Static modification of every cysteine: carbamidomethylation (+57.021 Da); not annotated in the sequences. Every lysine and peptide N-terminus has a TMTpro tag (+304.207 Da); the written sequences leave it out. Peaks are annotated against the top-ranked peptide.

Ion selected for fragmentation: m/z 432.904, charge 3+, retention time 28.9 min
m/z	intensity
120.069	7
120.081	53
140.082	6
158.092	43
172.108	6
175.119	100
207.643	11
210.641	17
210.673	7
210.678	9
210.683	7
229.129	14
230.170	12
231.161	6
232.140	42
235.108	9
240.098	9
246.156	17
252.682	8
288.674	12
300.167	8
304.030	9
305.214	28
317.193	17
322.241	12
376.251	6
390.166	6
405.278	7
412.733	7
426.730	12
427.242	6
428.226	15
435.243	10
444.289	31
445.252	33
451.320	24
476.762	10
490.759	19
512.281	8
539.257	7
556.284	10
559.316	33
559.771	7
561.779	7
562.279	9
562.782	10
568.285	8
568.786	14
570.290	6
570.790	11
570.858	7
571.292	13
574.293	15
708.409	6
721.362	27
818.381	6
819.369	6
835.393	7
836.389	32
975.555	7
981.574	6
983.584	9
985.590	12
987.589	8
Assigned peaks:
m/z 175.119: y1 +R
m/z 246.156: y2 +A
m/z 317.193: y3 +A
m/z 445.252: y4 +Q
m/z 574.293: y5 +E
m/z 721.362: y6 +F
m/z 836.389: y7 +D
m/z 231.161: b1²⁺ +R
m/z 288.674: b2²⁺ +D
m/z 426.730: b4²⁺ +FE
m/z 490.759: b5²⁺ +Q
m/z 158.092: y1-NH3
m/z 229.129: y2-NH3
m/z 300.167: y3-NH3
m/z 427.242: y4-H2O
m/z 428.226: y4-NH3
m/z 556.284: y5-H2O
m/z 818.381: y7-H2O
m/z 819.369: y7-NH3
m/z 559.316: b2-NH3
m/z 120.081: immonium F
m/z 305.214: intact tag
Plausible peptides:
#1 RDFEQAAR (confidence 99%)
Modifications: only the fixed ones; Calculated mass: 1295.6907 Da; Explained intensity: 54%; Species: Rattus norvegicus; Neutral mass: 1295.690 Da; Residues whose order the peaks leave open: none

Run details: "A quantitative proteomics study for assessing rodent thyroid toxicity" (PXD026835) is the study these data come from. Species sampled: Rattus norvegicus. Recorded for this sample: strain: Wistar (RjHan:WI), male; material: liver; fraction: 2. The protease used was trypsin. The instrument was Q Exactive HF, and the fragmentation method was HCD.